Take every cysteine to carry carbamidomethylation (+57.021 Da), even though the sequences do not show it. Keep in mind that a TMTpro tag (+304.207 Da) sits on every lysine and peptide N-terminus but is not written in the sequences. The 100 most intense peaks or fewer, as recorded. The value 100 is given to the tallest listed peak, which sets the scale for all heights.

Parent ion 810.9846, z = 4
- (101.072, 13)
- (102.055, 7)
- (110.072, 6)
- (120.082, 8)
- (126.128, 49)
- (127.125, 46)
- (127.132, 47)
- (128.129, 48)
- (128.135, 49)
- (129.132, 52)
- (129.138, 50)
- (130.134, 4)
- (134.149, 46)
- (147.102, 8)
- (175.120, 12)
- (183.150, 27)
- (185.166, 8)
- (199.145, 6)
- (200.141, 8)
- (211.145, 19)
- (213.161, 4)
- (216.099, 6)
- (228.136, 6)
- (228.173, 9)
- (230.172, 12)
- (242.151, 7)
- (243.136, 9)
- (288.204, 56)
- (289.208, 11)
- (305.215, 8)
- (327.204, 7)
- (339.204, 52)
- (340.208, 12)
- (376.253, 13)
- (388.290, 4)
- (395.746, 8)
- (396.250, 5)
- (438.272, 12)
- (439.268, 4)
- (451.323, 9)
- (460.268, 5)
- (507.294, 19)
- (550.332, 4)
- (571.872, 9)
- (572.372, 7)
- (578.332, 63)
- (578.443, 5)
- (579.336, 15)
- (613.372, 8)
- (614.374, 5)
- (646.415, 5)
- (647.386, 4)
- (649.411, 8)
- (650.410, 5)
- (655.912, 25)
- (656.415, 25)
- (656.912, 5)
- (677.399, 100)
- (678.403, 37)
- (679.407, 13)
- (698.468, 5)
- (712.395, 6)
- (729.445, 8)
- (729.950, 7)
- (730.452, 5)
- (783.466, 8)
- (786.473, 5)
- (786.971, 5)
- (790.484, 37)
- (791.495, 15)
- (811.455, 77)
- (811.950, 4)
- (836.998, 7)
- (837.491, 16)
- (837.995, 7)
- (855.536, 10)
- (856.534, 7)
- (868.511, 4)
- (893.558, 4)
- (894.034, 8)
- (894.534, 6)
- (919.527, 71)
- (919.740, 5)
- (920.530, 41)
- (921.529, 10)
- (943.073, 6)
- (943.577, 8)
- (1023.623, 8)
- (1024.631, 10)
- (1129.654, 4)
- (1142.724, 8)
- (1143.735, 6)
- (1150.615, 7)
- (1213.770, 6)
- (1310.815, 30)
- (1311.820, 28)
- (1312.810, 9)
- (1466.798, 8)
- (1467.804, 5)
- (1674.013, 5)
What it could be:
1) AMAVLEPLQVVITNFPAPKPLDIR - 0.99
Modified residues: only the fixed ones
Chemical formula: C138[13C]14H252N32[15N]4O38S
Calculated monoisotopic mass: 3239.8965 Da
Mass error: +3.9 ppm
Intensity explained: 80%
Source protein: Glutamine--tRNA ligase (Qars1, Q8BML9)
Residues: 568-591
Organism: Mus musculus
Observed mass: 3239.909 Da
Stretches of unproven order: P7-L8, Q9-V10, V11-I12, P18-K19, P20-D22
Annotation: 101.072 immonium Q, 102.055 immonium E, 120.082 immonium F, 126.128 reporter, 127.125 reporter, 127.132 reporter, 128.129 reporter, 128.135 reporter, 129.132 reporter, 129.138 reporter, 130.134 reporter, 134.149 reporter, 175.120 y1, 183.150 internal PL-CO, 185.166 internal VL-CO, 199.145 internal VV, 200.141 internal QV-CO, 211.145 internal PL, 213.161 internal VL, 216.099 internal TN, 228.136 internal QV, 242.151 internal LQ, 243.136 internal LE, 288.204 y2, 289.208 y2 13C, 305.215 cleaved tag, 327.204 internal QVV, 339.204 internal PLQ, 340.208 internal PLQ 13C, 376.253 b1, 438.272 internal PLQV, 507.294 b2, 550.332 a3, 571.872 y7++, 572.372 y7++ 13C, 578.332 b3, 579.336 b3 13C, 613.372 y5, 614.374 y5 13C, 655.912 y9++, 656.415 y9++ 13C, 656.912 y9++ 13C2, 677.399 b4, 678.403 b4 13C, 679.407 b4 13C2, 729.445 y10++, 729.950 y10++ 13C, 730.452 y10++ 13C2, 786.473 y11++, 786.971 y11++ 13C, 790.484 b5, 836.998 y12++, 919.527 b6, 920.530 b6 13C, 921.529 b6 13C2, 943.073 y14++, 943.577 y14++ 13C, 1129.654 b8, 1142.724 y7, 1143.735 y7 13C, 1213.770 y8, 1310.815 y9, 1311.820 y9 13C

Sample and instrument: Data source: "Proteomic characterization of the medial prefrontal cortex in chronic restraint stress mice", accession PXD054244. The origin of the sample is Mus musculus. Experimental condition: material: medial prefrontal cortex. The proteins underwent trypsin digestion. Mass spectrometer used: Orbitrap Fusion Lumos.